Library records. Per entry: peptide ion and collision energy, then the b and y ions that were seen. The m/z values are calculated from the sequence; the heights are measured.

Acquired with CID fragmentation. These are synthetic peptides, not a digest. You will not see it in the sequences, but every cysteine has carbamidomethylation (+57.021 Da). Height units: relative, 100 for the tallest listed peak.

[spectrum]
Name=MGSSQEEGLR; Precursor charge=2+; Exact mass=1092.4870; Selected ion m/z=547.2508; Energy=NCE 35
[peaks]
1. 175.1190 <20.8> y1
2. 189.0692 <15.1> b2
3. 276.1013 <26.4> b3
4. 288.2030 <24.5> y2
5. 345.2245 <88.7> y3
6. 363.1333 <7.6> b4
7. 366.1878 <7.6> y6(2+)
8. 409.7038 <11.3> y7(2+)
9. 453.2198 <37.7> y8(2+)
10. 474.2671 <66.0> y4
11. 481.7305 <30.2> y9(2+)
12. 491.1919 <20.8> b5
13. 603.3097 <100.0> y5
14. 620.2344 <22.6> b6
15. 731.3682 <62.3> y6
16. 749.2770 <37.7> b7
17. 806.2985 <5.7> b8
18. 818.4003 <54.7> y7
19. 905.4323 <52.8> y8
20. 919.3826 <26.4> b9
21. 962.4537 <81.2> y9

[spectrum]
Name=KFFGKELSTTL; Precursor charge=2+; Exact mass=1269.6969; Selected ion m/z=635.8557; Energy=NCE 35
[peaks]
1. 233.1496 <20.0> y2
2. 276.1707 <19.0> b2
3. 334.1973 <4.0> y3
4. 396.2291 <1.0> y7(2+)
5. 421.2293 <5.0> y4
6. 423.2391 <19.0> b3
7. 425.7447 <3.0> b7(2+)
8. 469.2607 <3.0> b8(2+)
9. 480.2605 <11.0> b4
10. 498.2740 <5.0> y9(2+)
11. 519.7845 <10.0> b9(2+)
12. 534.3134 <11.0> y5
13. 570.3084 <56.0> b10(2+)
14. 571.8082 <4.0> y10(2+)
15. 608.3555 <37.0> b5
16. 663.3560 <6.0> y6
17. 737.3981 <10.0> b6
18. 791.4509 <8.0> y7
19. 848.4724 <36.0> y8
20. 850.4822 <47.0> b7
21. 937.5142 <26.0> b8
22. 995.5408 <87.0> y9
23. 1038.5619 <33.0> b9
24. 1139.6095 <3.0> b10
25. 1142.6093 <100.0> y10

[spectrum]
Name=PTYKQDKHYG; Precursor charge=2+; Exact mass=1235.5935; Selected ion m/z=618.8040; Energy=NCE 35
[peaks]
1. 199.1077 <2.0> b2
2. 239.1026 <6.0> y2
3. 362.1711 <3.0> b3
4. 376.1616 <31.0> y3
5. 438.2221 <2.0> y7(2+)
6. 499.7563 <18.0> b8(2+)
7. 504.2565 <29.0> y4
8. 519.7538 <17.0> y8(2+)
9. 570.2776 <26.0> y9(2+)
10. 581.2880 <100.0> b9(2+)
11. 733.3515 <43.0> b6
12. 747.3420 <7.0> y6
13. 861.4465 <35.0> b7
14. 875.4370 <7.0> y7
15. 998.5054 <3.0> b8
16. 1038.5004 <8.0> y8

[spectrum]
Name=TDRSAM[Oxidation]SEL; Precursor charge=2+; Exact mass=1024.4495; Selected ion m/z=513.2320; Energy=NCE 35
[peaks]
1. 217.0819 <7.0> b2
2. 261.1445 <2.0> y2
3. 339.6474 <2.0> b6(2+)
4. 348.1765 <7.0> y3
5. 373.1830 <5.0> b3
6. 383.1634 <3.0> b7(2+)
7. 405.1947 <1.0> y7(2+)
8. 447.6847 <100.0> b8(2+)
9. 460.2150 <6.0> b4
10. 495.2119 <44.0> y4
11. 531.2521 <4.0> b5
12. 566.2490 <1.0> y5
13. 653.2811 <5.0> y6
14. 678.2875 <24.0> b6
15. 765.3196 <9.0> b7
16. 809.3822 <3.0> y7
17. 894.3622 <21.0> b8

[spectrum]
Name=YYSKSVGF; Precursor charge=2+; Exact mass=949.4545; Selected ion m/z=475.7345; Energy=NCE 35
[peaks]
1. 166.0863 <4.0> y1
2. 223.1077 <6.0> y2
3. 327.1339 <32.0> b2
4. 393.1951 <1.0> b7(2+)
5. 414.1660 <2.0> b3
6. 537.3031 <4.0> y5
7. 624.3351 <100.0> y6
8. 728.3614 <6.0> b6
9. 785.3828 <4.0> b7
10. 787.3985 <7.0> y7

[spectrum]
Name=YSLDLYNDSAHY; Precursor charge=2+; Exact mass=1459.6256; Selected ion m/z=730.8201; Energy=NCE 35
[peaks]
1. 549.2303 <1.0> y9(2+)
2. 640.2831 <7.0> b11(2+)
3. 649.2884 <2.0> y11(2+)
4. 706.2791 <100.0> y6
5. 755.3610 <17.0> b6
6. 869.4039 <74.0> b7
7. 982.4265 <82.0> y8
8. 984.4309 <12.0> b8
9. 1071.4629 <2.0> b9
10. 1097.4534 <95.0> y9
11. 1142.5000 <2.0> b10
12. 1210.5375 <44.0> y10
13. 1279.5590 <3.0> b11
14. 1297.5696 <13.0> y11

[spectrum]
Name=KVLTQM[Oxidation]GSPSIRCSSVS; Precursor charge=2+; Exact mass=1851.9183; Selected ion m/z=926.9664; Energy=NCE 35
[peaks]
1. 570.3610 <2.0> b5
2. 695.3141 <7.0> y6
3. 717.3964 <2.0> b6
4. 737.8789 <2.0> b13(2+)
5. 756.8427 <2.0> y14(2+)
6. 774.4178 <2.0> b7
7. 781.3949 <3.0> b14(2+)
8. 808.3982 <3.0> y7
9. 813.3847 <2.0> y15(2+)
10. 824.9109 <4.0> b15(2+)
11. 861.4499 <5.0> b8
12. 862.9189 <5.0> y16(2+)
13. 874.4451 <33.0> b16(2+)
14. 895.4302 <100.0> y8
15. 992.4830 <17.0> y9
16. 1079.5150 <3.0> y10
17. 1136.5365 <8.0> y11
18. 1158.6188 <2.0> b11
19. 1283.5719 <4.0> y12
20. 1314.7198 <1.0> b12
21. 1411.6304 <2.0> y13
22. 1512.6781 <4.0> y14
23. 1561.7825 <1.0> b14
24. 1625.7622 <2.0> y15

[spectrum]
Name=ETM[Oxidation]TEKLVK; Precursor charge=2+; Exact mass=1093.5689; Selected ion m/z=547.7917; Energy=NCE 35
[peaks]
1. 246.1812 <20.0> y2
2. 359.2653 <20.0> y3
3. 432.7466 <60.0> y7(2+)
4. 483.2704 <100.0> y8(2+)
5. 487.3603 <60.0> y4
6. 717.4505 <40.0> y6
7. 948.4706 <40.0> b8